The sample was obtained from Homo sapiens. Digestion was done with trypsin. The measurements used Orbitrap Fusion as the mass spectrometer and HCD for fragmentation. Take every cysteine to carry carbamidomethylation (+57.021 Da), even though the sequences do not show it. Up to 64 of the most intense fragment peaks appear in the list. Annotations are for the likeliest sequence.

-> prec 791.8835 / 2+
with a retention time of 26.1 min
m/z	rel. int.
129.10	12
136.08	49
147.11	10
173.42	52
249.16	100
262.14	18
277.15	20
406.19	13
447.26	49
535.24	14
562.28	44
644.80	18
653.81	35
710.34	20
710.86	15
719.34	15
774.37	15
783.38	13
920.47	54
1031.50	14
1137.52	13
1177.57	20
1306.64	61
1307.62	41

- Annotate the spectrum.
  y1+ +K 147.11, y2+ +D 262.14, y4+ +GK 447.26, y5+ +N[Deamidated] 562.28, y8+ +KTE 920.47, y10+ +EQ 1177.57, y11+ +E 1306.64, y11++ 653.81, y12++ +L 710.34, b2+ +YL 277.15, b3+ +E 406.19, b4+ +E 535.24, y1-H2O+ 129.10, y9-NH3+ 1031.50, y11-H2O++ 644.80, b6-NH3+ 774.37, a2+ 249.16, p-NH3++ 783.38, immonium Y 136.08

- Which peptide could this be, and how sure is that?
  YLEEQKTEN[Deamidated]GKDK, probability 0.98

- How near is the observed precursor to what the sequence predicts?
  The error is +0.1 ppm relative to the theoretical m/z of 791.8834.

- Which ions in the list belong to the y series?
  y1, y2, y4, y5, y8, y10, y11 and y12.

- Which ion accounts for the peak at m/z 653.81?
  The signal at m/z 653.81 corresponds to y11++, namely the last 11 residues (EEQKTENGKDK), charge 2+.

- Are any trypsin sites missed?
  2, after K6 and K11.